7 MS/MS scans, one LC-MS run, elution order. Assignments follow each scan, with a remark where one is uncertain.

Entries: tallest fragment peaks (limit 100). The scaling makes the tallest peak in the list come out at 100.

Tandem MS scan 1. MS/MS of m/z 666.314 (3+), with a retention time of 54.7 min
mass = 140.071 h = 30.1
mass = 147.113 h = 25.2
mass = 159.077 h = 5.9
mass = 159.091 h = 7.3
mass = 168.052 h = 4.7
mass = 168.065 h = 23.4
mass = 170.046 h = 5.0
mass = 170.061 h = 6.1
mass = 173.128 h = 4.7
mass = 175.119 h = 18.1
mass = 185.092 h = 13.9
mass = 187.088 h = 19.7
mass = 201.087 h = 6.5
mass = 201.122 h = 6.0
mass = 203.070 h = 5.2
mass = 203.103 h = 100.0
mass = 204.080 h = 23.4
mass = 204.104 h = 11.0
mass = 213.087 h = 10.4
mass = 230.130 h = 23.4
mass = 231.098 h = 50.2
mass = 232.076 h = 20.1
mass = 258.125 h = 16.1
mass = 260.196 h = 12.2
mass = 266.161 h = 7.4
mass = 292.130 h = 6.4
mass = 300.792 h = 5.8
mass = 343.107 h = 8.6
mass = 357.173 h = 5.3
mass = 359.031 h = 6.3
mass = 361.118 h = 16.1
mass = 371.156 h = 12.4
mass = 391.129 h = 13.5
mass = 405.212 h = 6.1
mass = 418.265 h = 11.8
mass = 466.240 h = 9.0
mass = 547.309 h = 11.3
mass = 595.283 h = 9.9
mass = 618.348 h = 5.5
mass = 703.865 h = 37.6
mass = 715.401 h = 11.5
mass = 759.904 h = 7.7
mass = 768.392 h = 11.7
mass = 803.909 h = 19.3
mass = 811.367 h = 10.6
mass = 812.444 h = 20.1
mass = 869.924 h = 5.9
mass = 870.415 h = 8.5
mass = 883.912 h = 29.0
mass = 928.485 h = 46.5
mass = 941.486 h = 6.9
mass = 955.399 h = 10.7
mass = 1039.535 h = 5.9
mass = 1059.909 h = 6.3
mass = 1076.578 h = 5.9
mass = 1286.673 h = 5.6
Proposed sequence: TEC[+57.0215]AEPPRDEPPAEGTLK [99%]
Chemical formula: C83H133N23O32S
Theoretical neutral mass: 1995.9208 Da
Bond coverage: 12 of 17
Protein match: Serine/threonine-protein phosphatase 5 (Ppp5c, P53042)
Location: 9-26
Assignments: y1 at 147.113 | internal-GT at 159.077 | internal-AE at 201.087 | y4-NH3^2+ at 201.122 | a2 at 203.103 | internal-C[+57.0215]A-CO at 204.080 | b2-H2O at 213.087 | b2 at 231.098 | internal-C[+57.0215]A at 232.076 | y2 at 260.196 | internal-EC[+57.0215]A-H2O at 343.107 | internal-EC[+57.0215]A at 361.118 | b3 at 391.129 | y4 at 418.265 | internal-PPRD at 466.240 | y5 at 547.309 | internal-PPRDE at 595.283 | y6 at 618.348 | y13^2+ at 703.865 | y7 at 715.401 | y14^2+ at 768.392 | y15^2+ at 803.909 | y8 at 812.444 | y16^2+ at 883.912 | y9 at 941.486

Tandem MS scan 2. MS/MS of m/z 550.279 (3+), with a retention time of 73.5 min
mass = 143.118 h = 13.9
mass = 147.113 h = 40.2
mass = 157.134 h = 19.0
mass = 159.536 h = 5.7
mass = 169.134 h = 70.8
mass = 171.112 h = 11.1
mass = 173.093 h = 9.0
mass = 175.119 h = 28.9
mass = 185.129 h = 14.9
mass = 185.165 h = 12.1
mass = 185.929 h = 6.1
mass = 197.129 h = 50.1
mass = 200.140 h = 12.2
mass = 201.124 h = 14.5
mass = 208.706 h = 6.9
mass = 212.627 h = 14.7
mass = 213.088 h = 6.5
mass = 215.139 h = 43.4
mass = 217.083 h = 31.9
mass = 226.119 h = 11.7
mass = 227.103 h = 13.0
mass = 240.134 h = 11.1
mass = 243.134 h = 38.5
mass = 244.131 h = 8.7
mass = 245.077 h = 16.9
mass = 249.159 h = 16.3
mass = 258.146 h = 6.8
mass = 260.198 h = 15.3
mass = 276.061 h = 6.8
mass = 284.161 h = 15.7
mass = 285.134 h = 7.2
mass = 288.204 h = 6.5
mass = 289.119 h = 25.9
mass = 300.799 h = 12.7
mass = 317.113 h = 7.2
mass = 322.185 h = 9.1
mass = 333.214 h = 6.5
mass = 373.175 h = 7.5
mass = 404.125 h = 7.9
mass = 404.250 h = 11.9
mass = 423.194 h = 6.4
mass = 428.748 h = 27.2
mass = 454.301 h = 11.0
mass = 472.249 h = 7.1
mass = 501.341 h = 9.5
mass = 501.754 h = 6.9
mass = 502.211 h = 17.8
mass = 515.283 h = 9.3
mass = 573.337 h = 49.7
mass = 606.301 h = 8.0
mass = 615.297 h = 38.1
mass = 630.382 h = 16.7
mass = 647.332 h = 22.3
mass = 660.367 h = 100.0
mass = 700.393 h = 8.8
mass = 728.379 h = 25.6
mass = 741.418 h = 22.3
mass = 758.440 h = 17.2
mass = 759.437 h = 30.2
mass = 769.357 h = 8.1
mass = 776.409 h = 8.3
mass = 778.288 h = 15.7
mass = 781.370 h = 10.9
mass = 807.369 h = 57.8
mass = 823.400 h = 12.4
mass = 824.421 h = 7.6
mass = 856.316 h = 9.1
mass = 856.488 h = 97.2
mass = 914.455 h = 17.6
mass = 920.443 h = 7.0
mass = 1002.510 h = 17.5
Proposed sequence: DKEEILIC[+57.0215]DQASVK as its M+1 isotope [90%]
Chemical formula: C69H118N18O26S
Theoretical neutral mass: 1646.8185 Da
Bond coverage: 10 of 13
Assignments: y1 at 147.113 | b2-H2O at 226.119 | b2-NH3 at 227.103 | b2 at 244.131 | y5-NH3^2+ at 258.146 | y3 at 333.214 | b3 at 373.175 | internal-C[+57.0215]DQ at 404.125 | y4 at 404.250 | b4 at 502.211 | y5-NH3 at 515.283 | b5 at 615.297 | y6 at 647.332 | b6 at 728.379 | y7 at 807.369 | parent^2+ at 824.421 | y8 at 920.443

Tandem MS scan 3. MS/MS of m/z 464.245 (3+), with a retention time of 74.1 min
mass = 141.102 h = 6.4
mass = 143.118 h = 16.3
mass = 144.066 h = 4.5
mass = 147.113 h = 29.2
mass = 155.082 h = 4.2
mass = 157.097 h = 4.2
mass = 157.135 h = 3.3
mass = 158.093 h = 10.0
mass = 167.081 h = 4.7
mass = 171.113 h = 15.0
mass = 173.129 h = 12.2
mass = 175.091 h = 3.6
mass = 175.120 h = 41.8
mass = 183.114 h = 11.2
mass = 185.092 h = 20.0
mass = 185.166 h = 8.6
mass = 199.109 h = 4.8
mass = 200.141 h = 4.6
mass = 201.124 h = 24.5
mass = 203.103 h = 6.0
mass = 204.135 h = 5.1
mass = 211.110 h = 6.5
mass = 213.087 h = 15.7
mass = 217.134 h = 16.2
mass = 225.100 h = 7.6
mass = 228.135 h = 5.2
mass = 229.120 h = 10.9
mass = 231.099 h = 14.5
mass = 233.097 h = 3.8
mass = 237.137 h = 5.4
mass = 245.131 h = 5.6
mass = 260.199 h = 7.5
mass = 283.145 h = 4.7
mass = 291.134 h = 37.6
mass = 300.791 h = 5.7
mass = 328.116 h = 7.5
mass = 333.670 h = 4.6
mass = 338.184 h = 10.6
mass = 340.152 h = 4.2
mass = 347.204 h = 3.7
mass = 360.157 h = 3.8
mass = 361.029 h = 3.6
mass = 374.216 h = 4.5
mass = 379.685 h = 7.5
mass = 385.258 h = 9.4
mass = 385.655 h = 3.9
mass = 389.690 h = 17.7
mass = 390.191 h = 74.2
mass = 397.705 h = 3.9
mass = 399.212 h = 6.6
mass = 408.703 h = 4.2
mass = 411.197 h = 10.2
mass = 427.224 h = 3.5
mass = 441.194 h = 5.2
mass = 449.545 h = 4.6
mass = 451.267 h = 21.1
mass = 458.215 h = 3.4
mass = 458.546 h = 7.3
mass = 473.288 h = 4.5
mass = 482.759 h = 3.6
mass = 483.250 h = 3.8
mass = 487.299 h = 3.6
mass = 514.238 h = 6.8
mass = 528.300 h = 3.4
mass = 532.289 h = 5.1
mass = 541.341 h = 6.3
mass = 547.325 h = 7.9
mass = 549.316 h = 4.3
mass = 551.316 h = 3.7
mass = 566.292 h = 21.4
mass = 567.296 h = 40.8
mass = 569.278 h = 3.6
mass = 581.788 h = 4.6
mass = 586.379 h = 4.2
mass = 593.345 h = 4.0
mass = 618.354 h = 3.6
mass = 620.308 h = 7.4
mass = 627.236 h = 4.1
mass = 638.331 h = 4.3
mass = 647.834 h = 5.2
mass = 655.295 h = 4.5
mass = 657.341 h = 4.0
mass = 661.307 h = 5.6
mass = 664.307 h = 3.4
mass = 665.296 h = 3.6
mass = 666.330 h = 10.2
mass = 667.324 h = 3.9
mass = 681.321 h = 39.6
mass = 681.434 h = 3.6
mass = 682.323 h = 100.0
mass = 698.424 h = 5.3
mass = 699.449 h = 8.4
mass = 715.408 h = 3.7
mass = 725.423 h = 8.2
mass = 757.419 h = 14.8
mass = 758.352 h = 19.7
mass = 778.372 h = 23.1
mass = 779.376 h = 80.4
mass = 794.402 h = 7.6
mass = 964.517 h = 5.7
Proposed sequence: YKDILPFDHSR [35%]
Assignments: y1-NH3 at 158.093 | y1 at 175.120 | y6^2+ at 379.685 | y3 at 399.212 | y7-H2O^2+ at 427.224 | y4 at 514.238 | y5 at 661.307
Another precursor seems to contribute: FPDDLYR [z=2] - b2 at 245.131 | y2 at 338.184 | b3 at 360.157 | y3 at 451.267 | y4 at 566.292 | y5 at 681.321 | y6 at 778.372

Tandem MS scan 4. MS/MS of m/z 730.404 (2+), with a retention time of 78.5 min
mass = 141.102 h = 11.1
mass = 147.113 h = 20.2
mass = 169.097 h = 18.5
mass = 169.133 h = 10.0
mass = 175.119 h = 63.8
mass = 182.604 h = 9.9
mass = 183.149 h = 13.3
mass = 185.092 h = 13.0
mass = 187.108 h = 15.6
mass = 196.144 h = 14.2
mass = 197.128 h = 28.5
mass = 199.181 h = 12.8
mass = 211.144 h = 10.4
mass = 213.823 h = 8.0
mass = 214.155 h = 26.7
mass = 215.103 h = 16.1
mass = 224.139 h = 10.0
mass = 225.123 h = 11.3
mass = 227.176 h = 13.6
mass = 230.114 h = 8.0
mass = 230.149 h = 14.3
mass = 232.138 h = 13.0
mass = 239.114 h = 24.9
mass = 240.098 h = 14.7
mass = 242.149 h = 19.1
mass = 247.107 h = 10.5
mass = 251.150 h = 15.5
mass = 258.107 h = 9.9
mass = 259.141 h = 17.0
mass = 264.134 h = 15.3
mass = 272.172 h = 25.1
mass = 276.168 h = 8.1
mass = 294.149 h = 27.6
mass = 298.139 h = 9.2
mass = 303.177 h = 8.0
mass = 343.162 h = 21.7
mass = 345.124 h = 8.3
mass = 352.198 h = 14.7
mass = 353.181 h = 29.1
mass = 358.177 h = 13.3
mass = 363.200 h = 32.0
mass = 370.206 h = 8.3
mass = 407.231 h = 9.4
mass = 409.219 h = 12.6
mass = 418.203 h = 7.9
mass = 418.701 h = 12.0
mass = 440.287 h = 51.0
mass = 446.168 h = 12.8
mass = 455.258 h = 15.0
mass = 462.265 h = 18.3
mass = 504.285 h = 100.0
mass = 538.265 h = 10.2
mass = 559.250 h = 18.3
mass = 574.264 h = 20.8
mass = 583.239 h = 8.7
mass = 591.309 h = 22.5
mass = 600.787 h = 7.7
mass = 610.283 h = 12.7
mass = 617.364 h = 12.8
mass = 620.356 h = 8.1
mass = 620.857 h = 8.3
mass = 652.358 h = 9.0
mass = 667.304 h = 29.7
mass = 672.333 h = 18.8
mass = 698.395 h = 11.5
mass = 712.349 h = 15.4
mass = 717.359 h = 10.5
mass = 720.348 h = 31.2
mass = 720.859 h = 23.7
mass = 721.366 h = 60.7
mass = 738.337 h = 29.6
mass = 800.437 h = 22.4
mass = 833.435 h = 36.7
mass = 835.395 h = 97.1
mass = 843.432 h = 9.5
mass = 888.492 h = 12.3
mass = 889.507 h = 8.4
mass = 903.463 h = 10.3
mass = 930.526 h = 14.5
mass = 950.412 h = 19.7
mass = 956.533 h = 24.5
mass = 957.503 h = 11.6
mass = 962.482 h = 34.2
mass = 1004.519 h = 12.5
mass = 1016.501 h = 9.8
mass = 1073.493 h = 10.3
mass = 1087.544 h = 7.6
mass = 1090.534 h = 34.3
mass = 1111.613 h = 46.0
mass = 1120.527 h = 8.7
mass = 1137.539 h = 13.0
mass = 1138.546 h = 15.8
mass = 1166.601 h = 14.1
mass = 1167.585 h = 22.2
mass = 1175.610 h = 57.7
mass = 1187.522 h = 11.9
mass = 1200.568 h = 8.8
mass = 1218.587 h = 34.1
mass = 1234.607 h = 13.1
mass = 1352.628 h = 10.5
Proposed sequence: GVKPSC[+57.0215]TIIPLM[+15.9949]K [90%]
Chemical formula: C64H114N16O18S2
Theoretical neutral mass: 1458.7938 Da
Bond coverage: 7 of 12
Protein match: Fatty acid synthase (Fasn, P12785)
Location: 774-786
Assignments: y1 at 147.113 | y2-CH4SO at 230.149 | y2 at 294.149 | y3 at 407.231 | y4-CH4SO at 440.287 | y4 at 504.285 | y5 at 617.364 | y11-CH4SO^2+ at 620.356 | y11-CH4SO^2+ isotope at 620.857 | y11^2+ at 652.358 | b7-H2O at 712.349 | b8 at 843.432 | b9 at 956.533 | y10-CH4SO at 1111.613 | y10 at 1175.610
Another precursor seems to contribute: VDQVLHTQTDVDPAEEYAR [z=3] - y1 at 175.119 | b2 at 215.103 | b3 at 343.162 | y3 at 409.219 | y4 at 538.265 | y5 at 667.304 | y6 at 738.337 | y7 at 835.395

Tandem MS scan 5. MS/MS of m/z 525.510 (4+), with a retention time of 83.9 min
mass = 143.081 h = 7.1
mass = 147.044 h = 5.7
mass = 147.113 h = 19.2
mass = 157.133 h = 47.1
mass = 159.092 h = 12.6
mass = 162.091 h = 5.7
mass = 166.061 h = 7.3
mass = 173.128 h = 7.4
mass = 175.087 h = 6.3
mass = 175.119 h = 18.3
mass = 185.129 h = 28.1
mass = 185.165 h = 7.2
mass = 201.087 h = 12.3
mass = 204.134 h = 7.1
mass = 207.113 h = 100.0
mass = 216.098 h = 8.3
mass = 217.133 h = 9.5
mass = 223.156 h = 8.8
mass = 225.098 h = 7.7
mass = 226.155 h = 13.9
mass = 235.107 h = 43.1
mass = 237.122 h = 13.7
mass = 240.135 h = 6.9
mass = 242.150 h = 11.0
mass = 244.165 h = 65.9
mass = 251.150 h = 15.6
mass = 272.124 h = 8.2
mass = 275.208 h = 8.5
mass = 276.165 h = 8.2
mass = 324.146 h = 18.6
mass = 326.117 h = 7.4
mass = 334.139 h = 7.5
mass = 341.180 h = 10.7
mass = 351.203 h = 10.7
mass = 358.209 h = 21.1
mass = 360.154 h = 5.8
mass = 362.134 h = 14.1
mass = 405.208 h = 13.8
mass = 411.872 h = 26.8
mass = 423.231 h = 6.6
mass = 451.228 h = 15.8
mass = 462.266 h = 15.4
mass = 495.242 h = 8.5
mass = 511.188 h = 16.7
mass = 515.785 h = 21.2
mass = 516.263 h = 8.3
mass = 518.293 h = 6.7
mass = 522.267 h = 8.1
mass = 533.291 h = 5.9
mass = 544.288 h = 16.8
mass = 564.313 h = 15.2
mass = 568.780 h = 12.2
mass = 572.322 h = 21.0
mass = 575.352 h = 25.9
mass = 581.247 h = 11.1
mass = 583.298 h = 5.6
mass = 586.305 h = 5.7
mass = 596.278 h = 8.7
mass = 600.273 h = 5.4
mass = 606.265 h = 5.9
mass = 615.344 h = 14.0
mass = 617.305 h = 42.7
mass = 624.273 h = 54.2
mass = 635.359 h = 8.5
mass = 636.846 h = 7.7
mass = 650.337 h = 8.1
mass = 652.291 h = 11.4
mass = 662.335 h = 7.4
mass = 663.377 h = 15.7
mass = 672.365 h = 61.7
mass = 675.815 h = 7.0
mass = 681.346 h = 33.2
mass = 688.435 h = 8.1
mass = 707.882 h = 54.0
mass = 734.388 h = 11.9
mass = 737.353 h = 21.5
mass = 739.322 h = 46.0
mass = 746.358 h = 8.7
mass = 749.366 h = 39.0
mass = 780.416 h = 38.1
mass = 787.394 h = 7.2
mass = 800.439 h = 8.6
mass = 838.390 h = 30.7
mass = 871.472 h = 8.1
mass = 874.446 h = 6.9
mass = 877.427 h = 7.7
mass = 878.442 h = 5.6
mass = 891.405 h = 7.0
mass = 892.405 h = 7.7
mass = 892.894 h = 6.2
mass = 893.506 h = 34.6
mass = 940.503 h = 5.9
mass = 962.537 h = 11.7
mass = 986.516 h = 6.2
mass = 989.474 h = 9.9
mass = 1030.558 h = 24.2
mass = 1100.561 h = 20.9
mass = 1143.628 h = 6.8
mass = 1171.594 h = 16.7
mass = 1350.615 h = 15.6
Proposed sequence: LALQWHPDNFQSEEEKK [90%]
Chemical formula: C94H139N25O30
Theoretical neutral mass: 2098.0120 Da
Bond coverage: 8 of 16
Protein match: DnaJ homolog subfamily C member 3 (Dnajc3, Q9R0T3)
Location: 417-433
Assignments: y1 at 147.113 | a2 at 157.133 | imm(W) at 159.092 | b2 at 185.129 | y2 at 275.208 | y4-NH3 at 516.263 | y4 at 533.291 | y5 at 662.335 | y11^2+ at 675.815 | y6 at 749.366 | y7 at 877.427 | y14-H2O^2+ at 892.405 | y14-NH3^2+ at 892.894 | y11 at 1350.615

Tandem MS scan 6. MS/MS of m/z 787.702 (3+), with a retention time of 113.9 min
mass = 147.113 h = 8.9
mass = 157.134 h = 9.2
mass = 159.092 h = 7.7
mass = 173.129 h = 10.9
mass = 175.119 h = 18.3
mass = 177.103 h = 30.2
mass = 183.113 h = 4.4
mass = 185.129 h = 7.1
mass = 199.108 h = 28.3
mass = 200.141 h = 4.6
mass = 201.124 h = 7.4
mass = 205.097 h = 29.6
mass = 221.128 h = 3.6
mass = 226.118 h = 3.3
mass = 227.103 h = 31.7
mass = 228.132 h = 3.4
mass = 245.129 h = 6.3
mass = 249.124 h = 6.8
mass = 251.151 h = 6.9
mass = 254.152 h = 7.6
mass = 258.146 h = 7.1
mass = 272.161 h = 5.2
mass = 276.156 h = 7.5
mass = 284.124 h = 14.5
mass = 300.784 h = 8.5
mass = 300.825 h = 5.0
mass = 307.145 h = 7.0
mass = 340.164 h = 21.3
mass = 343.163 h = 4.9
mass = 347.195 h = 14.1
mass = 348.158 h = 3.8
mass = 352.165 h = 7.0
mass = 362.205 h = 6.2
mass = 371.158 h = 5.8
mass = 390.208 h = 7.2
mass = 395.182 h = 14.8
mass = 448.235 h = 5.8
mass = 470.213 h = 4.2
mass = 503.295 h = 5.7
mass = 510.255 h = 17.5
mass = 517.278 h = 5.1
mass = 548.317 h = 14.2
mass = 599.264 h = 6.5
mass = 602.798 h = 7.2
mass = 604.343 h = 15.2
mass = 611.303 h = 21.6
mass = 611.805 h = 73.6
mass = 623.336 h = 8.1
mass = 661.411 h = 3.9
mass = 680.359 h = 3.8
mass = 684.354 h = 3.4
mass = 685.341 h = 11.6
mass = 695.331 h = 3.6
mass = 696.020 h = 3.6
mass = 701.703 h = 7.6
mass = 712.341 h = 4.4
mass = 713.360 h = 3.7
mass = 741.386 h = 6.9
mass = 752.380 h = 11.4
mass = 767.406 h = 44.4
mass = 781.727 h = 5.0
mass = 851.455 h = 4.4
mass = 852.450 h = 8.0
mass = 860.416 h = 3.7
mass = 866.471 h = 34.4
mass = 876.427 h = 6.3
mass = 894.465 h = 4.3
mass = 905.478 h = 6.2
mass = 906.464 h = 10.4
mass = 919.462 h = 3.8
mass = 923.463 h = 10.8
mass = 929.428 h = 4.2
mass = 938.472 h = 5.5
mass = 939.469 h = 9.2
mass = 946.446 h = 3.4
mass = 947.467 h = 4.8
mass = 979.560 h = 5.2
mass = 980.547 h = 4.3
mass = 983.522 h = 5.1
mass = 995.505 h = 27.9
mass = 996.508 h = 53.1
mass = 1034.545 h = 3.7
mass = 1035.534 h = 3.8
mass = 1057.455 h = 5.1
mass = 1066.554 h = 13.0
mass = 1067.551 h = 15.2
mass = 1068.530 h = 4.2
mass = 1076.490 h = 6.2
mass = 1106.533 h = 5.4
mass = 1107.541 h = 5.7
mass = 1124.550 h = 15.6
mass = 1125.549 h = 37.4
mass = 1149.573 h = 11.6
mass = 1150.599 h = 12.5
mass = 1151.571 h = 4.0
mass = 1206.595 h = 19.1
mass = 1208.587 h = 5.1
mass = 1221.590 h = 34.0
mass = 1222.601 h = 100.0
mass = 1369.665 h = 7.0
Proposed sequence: EFKDEDWNM[+15.9949]GNIVYTLTNR [90%]
Chemical formula: C103H153N27O35S
Theoretical neutral mass: 2360.0743 Da
Bond coverage: 7 of 18
Protein match: 1,4-alpha-glucan branching enzyme (Gbe1, A0A0G2JTB2)
Location: 449-467
Assignments: imm(W) at 159.092 | y1 at 175.119 | a2 at 249.124 | y3 at 390.208 | y4 at 503.295 | y5 at 604.343 | y6 at 767.406 | y7 at 866.471 | y8 at 979.560
Another precursor seems to contribute: FGFPEGSVELYAEK [z=2] - y1 at 147.113 | b2 at 205.097 | y2 at 276.156 | y3 at 347.195 | b3 at 352.165 | y4 at 510.255 | y5 at 623.336 | y6 at 752.380 | y7 at 851.455 | y9 at 995.505 | y10 at 1124.550

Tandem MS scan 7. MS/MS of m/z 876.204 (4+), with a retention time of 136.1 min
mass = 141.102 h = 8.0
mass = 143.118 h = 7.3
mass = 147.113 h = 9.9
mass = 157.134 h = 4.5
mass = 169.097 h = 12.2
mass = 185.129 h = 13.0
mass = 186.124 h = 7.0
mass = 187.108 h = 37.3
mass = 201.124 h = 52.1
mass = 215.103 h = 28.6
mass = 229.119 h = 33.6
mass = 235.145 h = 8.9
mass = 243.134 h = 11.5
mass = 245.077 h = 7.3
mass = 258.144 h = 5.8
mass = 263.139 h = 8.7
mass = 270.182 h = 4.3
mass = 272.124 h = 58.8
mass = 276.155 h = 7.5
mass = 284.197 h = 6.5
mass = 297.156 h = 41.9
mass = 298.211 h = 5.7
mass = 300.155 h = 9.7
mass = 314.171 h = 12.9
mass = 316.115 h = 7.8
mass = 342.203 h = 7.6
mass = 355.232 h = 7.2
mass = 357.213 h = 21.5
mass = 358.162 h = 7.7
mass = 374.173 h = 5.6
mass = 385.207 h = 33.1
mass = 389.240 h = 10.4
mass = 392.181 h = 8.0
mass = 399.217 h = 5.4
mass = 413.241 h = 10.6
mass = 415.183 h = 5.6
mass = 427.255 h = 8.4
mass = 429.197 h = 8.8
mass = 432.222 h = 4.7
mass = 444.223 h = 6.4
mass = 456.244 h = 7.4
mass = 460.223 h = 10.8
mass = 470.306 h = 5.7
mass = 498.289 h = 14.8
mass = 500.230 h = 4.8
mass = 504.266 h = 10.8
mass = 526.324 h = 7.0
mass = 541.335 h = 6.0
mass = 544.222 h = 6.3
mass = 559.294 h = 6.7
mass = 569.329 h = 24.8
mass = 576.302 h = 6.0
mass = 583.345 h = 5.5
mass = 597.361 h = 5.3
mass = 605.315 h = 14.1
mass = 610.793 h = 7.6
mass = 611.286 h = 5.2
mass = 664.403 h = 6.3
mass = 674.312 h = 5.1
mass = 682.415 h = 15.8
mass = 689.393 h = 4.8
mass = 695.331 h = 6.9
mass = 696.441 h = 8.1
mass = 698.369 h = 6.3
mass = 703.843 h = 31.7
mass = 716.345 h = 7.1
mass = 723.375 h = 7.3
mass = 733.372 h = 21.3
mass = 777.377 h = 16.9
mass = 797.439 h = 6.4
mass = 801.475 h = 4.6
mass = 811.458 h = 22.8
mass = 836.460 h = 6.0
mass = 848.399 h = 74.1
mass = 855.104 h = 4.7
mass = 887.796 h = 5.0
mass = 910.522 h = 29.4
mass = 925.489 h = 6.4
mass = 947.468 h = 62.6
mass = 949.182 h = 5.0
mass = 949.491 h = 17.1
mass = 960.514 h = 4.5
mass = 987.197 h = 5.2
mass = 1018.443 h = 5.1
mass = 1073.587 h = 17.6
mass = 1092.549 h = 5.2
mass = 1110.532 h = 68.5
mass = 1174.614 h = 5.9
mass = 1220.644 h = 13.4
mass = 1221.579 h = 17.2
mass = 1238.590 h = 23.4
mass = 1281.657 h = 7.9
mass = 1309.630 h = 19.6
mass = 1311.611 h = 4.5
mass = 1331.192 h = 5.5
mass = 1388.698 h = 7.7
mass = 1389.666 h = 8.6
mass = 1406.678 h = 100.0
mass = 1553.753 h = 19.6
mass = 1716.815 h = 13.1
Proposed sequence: DLADELALVDVIEDKLKGEMM[+15.9949]DLQHGSLFLK [50%]; alternatively DLADELALVDVIEDKLKGEM[+15.9949]MDLQHGSLFLK [40%]
Assignments for the first candidate: y1 at 147.113 | a2 at 201.124 | b2 at 229.119 | b3 at 300.155 | b4 at 415.183 | b5 at 544.222 | y6 at 664.403 | b20^3+ at 733.372 | y7 at 801.475 | y23^3+ at 887.796 | y24^3+ at 925.489 | y25^3+ at 949.182 | b18-H2O^2+ at 960.514 | y20^2+ at 1174.614 | b22-H2O^2+ at 1221.579 | y22^2+ at 1281.657 | y23^2+ at 1331.192

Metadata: Sample source (organism): Rattus norvegicus. The study asks how long-term dietary disulfiram changes the liver proteome in relation to its anti-obesity effects. Male Sprague-Dawley rats were fed standard diet alone or supplemented with a low or high dose of disulfiram for 12 weeks (8 per group). Livers were analysed by label-free proteomics. The sample: strain: Sprague-Dawley; material: liver; treatment: none (standard diet alone); dose: 0 mg/kg body weight; medium: standard diet; time: 12 weeks. Enzyme used for proteolysis: trypsin. Instrument and fragmentation method: Q Exactive, HCD.